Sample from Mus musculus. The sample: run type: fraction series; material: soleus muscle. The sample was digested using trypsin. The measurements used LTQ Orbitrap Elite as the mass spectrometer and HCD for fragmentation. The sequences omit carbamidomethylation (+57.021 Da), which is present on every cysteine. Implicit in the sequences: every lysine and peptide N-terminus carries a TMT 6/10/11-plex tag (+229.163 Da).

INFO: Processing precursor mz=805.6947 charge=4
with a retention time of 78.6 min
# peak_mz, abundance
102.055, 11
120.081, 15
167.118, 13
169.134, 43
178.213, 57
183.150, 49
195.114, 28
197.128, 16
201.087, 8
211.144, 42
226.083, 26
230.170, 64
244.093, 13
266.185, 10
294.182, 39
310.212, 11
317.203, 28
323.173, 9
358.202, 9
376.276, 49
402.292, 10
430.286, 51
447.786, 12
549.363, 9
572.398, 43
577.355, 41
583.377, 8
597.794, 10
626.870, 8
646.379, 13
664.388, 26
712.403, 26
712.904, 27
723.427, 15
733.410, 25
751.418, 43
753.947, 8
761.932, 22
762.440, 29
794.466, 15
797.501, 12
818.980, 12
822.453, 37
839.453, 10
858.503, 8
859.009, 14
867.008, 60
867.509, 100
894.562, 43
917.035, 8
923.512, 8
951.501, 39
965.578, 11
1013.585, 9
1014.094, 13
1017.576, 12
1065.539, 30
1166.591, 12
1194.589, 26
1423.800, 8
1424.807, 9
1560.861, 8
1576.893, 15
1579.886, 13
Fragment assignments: 376.276 (y1), 572.398 (y3), 797.501 (y5), 894.562 (y6), 447.786 (y6^2), 626.870 (y8^2), 1423.800 (y10), 712.403 (y10^2), 761.932 (y11^2), 867.008 (y13^2), 1013.585 (y16^2), 317.203 (b1), 430.286 (b2), 577.355 (b3), 664.388 (b4), 751.418 (b5), 822.453 (b6), 951.501 (b7), 1065.539 (b8), 1194.589 (b9), 858.503 (y13-NH3^2), 646.379 (b4-H2O), 733.410 (b5-H2O), 402.292 (a2), 549.363 (a3), 723.427 (a5), 794.466 (a6), 1166.591 (a9), 167.118 (internal-PP-CO), 169.134 (internal-PV-CO), 183.150 (internal-PL-CO), 195.114 (internal-PP), 197.128 (internal-PV), 201.087 (internal-AE), 211.144 (internal-PL), 226.083 (internal-EN-H2O), 244.093 (internal-EN), 294.182 (internal-PPV), 310.212 (internal-VPL), 323.173 (internal-PPQ), 102.055 (immonium E), 120.081 (immonium F), 230.170 (intact tag), 712.904 (y10^2+i), 762.440 (y11^2+i), 859.009 (y13-NH3^2+i), 867.509 (y13^2+i), 1014.094 (y16^2+i), 1424.807 (y10+i)
Proposed peptide: SLFSSAENEPPVPLVGNW[+15.9949]RPPQPVK
Confidence: 0.70
Competing matches: another sequence or form [0.30]
Neutral mass: 3218.750 Da